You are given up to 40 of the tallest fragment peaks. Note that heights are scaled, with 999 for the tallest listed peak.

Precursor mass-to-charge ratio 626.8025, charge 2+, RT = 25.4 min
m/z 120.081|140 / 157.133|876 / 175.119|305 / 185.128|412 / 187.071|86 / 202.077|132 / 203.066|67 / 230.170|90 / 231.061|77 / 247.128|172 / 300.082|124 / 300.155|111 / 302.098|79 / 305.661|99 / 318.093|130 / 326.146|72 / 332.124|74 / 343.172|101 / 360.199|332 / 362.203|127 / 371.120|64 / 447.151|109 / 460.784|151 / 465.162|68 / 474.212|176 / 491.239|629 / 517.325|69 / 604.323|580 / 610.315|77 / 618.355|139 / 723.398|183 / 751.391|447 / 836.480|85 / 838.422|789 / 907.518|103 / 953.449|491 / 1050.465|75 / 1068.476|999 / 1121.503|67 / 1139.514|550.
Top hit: LADDSFIMGQR [0.99]
Formula: C53H85N15O18S
Monoisotopic mass: 1251.5918 Da
Error: -1.1 ppm
Explained intensity: 82%
Bond coverage: 9 of 10
Order not fixed by the main ion series: G9-Q10
Assigned peaks:
imm(F) 120.081
a_2 157.133
y_1 175.119
b_2 185.128
int. AD 187.071
int. DS 203.066
int. DD 231.061
int. DDS-H2O 300.082
b_3 300.155
int. ADD 302.098
int. DDS 318.093
y_3-NH3 343.172
y_3 360.199
int. DDSF 465.162
y_4-NH3 474.212
y_4 491.239
y_5 604.323
y_6 751.391
y_7 838.422
y_8 953.449
y_9-H2O 1050.465
y_9 1068.476
y_10-H2O 1121.503
y_10 1139.514

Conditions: Organism(s): Chryseobacterium sp. P567. Recorded for this sample: strain: WX1; material: cells; time: 24 h; medium: doxycycline degradation medium. The proteins were cleaved with trypsin. Instrument: Orbitrap Exploris 480, HCD.